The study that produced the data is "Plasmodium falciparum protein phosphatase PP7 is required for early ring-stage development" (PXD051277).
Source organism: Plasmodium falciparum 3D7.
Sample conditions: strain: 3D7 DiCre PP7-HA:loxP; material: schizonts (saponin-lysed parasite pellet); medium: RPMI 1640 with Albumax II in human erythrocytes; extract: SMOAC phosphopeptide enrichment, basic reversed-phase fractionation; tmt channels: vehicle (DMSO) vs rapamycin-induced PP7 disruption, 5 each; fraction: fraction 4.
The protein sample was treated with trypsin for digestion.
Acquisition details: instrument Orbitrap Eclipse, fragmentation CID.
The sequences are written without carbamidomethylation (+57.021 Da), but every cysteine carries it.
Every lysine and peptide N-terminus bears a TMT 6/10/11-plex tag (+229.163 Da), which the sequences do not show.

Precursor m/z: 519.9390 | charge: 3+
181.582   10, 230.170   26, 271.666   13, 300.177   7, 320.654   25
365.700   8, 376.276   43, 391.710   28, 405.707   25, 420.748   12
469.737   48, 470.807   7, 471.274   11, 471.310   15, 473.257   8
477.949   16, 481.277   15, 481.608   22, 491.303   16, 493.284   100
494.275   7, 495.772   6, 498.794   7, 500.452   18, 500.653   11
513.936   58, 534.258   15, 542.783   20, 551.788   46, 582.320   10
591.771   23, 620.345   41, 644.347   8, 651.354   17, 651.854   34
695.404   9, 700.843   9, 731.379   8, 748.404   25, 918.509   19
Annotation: 230.170 intact tag | 271.666 b3-H3PO4++ | 300.177 b4-H3PO4++ | 320.654 b3++ | 365.700 y4-H2O++ | 376.276 y1 | 405.707 b5++ | 420.748 b6-H3PO4++ | 469.737 b6++ | 491.303 y2 | 513.936 p-H2O+++ | 534.258 b7++ | 542.783 b8-H3PO4++ | 591.771 b8++ | 620.345 y3 | 731.379 y4-NH3 | 748.404 y4 | 918.509 y6
First choice: SRS(+79.97)GLQEDK
Certainty: low
Also possible: S(+79.97)RSGLQEDK - low
Localization is not certain.
Protein match: Transcription elongation factor SPT4, putative (PF3D7_1030000, Q8IJA5)
Position in protein: 30-38
Species: Plasmodium falciparum
Observed mass: 1556.795 Da